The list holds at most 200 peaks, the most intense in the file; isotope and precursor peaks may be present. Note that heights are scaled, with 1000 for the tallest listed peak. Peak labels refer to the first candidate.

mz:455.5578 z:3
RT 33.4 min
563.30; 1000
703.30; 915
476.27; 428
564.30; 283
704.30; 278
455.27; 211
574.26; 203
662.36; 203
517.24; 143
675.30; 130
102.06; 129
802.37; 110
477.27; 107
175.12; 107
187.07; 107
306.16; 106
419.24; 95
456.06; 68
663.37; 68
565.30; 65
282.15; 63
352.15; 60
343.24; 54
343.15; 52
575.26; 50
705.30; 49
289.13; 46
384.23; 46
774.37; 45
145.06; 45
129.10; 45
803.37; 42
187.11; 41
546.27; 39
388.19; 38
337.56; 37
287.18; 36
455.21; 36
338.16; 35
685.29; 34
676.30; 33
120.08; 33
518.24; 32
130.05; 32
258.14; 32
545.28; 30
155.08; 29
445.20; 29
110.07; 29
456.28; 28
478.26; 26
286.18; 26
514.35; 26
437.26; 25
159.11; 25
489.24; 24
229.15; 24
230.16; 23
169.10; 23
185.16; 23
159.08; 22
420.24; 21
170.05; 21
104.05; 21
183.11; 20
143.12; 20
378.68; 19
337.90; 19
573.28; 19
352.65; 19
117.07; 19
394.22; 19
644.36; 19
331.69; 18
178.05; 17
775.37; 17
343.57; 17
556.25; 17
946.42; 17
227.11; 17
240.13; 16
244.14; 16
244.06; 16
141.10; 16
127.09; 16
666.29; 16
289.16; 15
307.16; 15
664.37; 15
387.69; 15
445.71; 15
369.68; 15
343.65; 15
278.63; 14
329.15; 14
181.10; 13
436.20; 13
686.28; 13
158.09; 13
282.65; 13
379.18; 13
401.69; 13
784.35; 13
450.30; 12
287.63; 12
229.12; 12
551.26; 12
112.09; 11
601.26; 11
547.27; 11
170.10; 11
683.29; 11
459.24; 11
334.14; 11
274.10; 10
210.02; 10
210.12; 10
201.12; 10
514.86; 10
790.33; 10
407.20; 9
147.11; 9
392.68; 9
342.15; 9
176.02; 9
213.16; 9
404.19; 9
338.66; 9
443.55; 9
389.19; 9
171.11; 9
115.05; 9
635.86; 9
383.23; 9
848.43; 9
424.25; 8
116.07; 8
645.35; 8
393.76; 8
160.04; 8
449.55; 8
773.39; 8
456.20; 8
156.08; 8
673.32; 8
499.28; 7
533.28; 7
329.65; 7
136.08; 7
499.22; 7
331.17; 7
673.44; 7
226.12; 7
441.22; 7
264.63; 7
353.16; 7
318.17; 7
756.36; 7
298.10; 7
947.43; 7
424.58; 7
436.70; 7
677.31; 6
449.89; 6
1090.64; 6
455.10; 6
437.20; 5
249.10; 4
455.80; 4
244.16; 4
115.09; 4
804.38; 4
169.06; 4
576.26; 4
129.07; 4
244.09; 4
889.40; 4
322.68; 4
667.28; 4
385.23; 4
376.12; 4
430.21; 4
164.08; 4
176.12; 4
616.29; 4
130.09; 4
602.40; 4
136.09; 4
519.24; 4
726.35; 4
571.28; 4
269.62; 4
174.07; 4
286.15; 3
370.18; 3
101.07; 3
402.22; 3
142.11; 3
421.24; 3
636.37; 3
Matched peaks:
mz,ion
102.06,imm E
104.05,imm M
112.09,imm R-NH3
117.07,SG-CO internal
143.12,GL-CO internal
145.06,SG internal
158.09,y1-NH3
159.08,GE-CO internal
159.11,VS-CO internal
169.06,GE-H2O internal
169.10,VS-H2O internal
171.11,GL internal
175.12,y1
176.12,y1 isotope
187.07,GE internal
187.11,VS internal
201.12,EV-CO internal
210.12,y3++
227.11,b2-NH3
229.12,EV internal
240.13,SGL-H2O internal
244.09,GEG internal
244.14,b2
258.14,SGL internal
274.10,SGE internal
278.63,b6-H2O++
282.15,y5++
282.65,y5++ isotope
287.63,b6++
289.13,y2-NH3
306.16,y2
307.16,y2 isotope
322.68,y6-H2O++
331.17,b3
331.69,y6++
343.15,b7-H2O++
343.65,b7-H2O++ isotope
352.15,b7++
352.65,b7++ isotope
353.16,b7++ 2nd isotope
387.69,y7-NH3++
388.19,b4
392.68,b8-H2O++
401.69,b8++
402.22,y3-NH3
419.24,y3
420.24,y3 isotope
421.24,y3 2nd isotope
430.21,RSGE internal
436.20,b9-H2O++
436.70,b9-H2O++ isotope
437.20,b9-H2O++ 2nd isotope
445.20,b9++
445.71,b9++ isotope
449.55,p-H2O+++
449.89,p-H2O+++ isotope
459.24,y4-NH3
476.27,y4
477.27,y4 isotope
489.24,y9++
499.22,b5-H2O
517.24,b5
518.24,b5 isotope
519.24,b5 2nd isotope
545.28,y5-H2O
546.27,y5-NH3
547.27,y5-NH3 isotope
556.25,b6-H2O
563.30,y5
564.30,y5 isotope
565.30,y5 2nd isotope
574.26,b6
575.26,b6 isotope
576.26,b6 2nd isotope
644.36,y6-H2O
662.36,y6
663.37,y6 isotope
664.37,y6 2nd isotope
675.30,a7
676.30,a7 isotope
677.31,a7 2nd isotope
685.29,b7-H2O
703.30,b7
704.30,b7 isotope
705.30,b7 2nd isotope
773.39,y7-H2O
774.37,y7-NH3
775.37,y7-NH3 isotope
784.35,b8-H2O
802.37,b8
803.37,b8 isotope
804.38,b8 2nd isotope
848.43,y8
889.40,b9
946.42,b10
947.43,b10 isotope
Putative peptide: SRSGEGEVSGLMR (99%)
Formula: C53H93N19O21S | Theoretical neutral mass: 1363.6514 Da | From protein: Transcription intermediary factor 1-beta (TRIM28, Q13263) | Protein positions: 471-483 | Organism: Homo sapiens

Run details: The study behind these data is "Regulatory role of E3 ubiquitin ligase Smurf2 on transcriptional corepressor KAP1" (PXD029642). The analysed material came from Homo sapiens. The sample: strain: HEK293T; material: cells; genotype: FLAG-KAP1 overexpression. Enzymatic digestion was performed using trypsin. Fragment spectra were generated by HCD and measured on Q Exactive.